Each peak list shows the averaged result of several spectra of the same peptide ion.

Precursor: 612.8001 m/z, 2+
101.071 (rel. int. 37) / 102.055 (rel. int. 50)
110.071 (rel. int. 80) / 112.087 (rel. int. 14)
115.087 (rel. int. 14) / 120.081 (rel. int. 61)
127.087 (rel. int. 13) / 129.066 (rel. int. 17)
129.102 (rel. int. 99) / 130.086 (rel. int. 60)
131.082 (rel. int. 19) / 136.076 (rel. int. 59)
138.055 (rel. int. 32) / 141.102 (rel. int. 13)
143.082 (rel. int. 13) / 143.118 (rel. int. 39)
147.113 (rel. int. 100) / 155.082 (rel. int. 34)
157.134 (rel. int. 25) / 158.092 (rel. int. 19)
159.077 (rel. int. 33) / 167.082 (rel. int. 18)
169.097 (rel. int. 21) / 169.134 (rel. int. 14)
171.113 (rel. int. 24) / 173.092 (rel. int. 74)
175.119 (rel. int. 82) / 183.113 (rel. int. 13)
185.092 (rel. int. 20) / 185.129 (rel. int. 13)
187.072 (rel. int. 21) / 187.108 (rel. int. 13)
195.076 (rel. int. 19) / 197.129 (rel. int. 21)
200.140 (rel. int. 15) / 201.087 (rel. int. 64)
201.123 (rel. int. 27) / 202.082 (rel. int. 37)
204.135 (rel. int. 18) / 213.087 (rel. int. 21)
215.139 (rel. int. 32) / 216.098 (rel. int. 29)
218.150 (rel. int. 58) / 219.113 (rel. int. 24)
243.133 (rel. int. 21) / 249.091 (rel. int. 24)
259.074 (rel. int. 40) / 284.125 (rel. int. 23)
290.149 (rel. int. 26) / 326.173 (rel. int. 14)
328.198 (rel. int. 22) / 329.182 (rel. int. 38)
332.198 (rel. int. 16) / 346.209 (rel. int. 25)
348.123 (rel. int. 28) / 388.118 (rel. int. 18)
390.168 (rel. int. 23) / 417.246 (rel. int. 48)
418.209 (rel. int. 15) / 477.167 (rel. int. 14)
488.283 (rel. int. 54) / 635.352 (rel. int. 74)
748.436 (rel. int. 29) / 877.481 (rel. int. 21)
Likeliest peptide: AEM[Oxidation]ELFAAQAK (99%)
Modified residues: oxidation on M3; Formula: C53H85N13O18S; Monoisotopic mass: 1223.5856 Da; Protein: NAD(P) transhydrogenase subunit alpha (pntA, P07001); Residues: 237-247; Protein's organism: Escherichia coli
Peak identities:
101.071 (rel. int. 37) imm. Q / 102.055 (rel. int. 50) imm. E
110.071 (rel. int. 80) ? / 112.087 (rel. int. 14) ?
115.087 (rel. int. 14) ? / 120.081 (rel. int. 61) imm. F
127.087 (rel. int. 13) ? / 129.066 (rel. int. 17) ?
129.102 (rel. int. 99) y1-H2O / 130.086 (rel. int. 60) y1-NH3
131.082 (rel. int. 19) ? / 136.076 (rel. int. 59) ?
138.055 (rel. int. 32) ? / 141.102 (rel. int. 13) ?
143.082 (rel. int. 13) ? / 143.118 (rel. int. 39) ?
147.113 (rel. int. 100) y1 / 155.082 (rel. int. 34) ?
157.134 (rel. int. 25) ? / 158.092 (rel. int. 19) ?
159.077 (rel. int. 33) ? / 167.082 (rel. int. 18) ?
169.097 (rel. int. 21) ? / 169.134 (rel. int. 14) ?
171.113 (rel. int. 24) ? / 173.092 (rel. int. 74) a2
175.119 (rel. int. 82) ? / 183.113 (rel. int. 13) ?
185.092 (rel. int. 20) ? / 185.129 (rel. int. 13) ?
187.072 (rel. int. 21) ? / 187.108 (rel. int. 13) ?
195.076 (rel. int. 19) ? / 197.129 (rel. int. 21) ?
200.140 (rel. int. 15) y2-H2O / 201.087 (rel. int. 64) b2
201.123 (rel. int. 27) y2-NH3 / 202.082 (rel. int. 37) ?
204.135 (rel. int. 18) ? / 213.087 (rel. int. 21) ?
215.139 (rel. int. 32) ? / 216.098 (rel. int. 29) ?
218.150 (rel. int. 58) y2 / 219.113 (rel. int. 24) ?
243.133 (rel. int. 21) ? / 249.091 (rel. int. 24) ?
259.074 (rel. int. 40) ? / 284.125 (rel. int. 23) b3-CH4SO
290.149 (rel. int. 26) internal-FAA / 326.173 (rel. int. 14) ?
328.198 (rel. int. 22) y3-H2O / 329.182 (rel. int. 38) y3-NH3
332.198 (rel. int. 16) internal-LFA / 346.209 (rel. int. 25) y3
348.123 (rel. int. 28) b3 / 388.118 (rel. int. 18) ?
390.168 (rel. int. 23) internal-M[Oxidation]EL / 417.246 (rel. int. 48) y4
418.209 (rel. int. 15) internal-FAAQ / 477.167 (rel. int. 14) b4
488.283 (rel. int. 54) y5 / 635.352 (rel. int. 74) y6
748.436 (rel. int. 29) y7 / 877.481 (rel. int. 21) y8

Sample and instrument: Organism: Escherichia coli. Note that fragmentation was by HCD.